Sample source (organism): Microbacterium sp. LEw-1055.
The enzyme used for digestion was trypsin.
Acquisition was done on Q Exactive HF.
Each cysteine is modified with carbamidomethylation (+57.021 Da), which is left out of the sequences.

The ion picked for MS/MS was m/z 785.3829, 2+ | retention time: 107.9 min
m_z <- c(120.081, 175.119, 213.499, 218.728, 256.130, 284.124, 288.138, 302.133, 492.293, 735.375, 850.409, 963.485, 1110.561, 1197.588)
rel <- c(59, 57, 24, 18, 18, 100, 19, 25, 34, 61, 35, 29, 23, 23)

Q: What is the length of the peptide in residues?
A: Number of residues: 15.

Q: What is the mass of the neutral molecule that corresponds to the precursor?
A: The value is 1568.751 Da, the product of (m/z − 1.00728) and 2.

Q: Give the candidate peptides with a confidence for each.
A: DSVASFLDGADVAFR
Confidence: 99%
Alternative assignments: none in contention

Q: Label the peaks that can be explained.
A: 175.119 [y1]; 492.293 [y4]; 735.375 [y7]; 850.409 [y8]; 963.485 [y9]; 1110.561 [y10]; 1197.588 [y11]; 302.133 [b3]; 284.124 [b3-H2O]; 120.081 [imm F]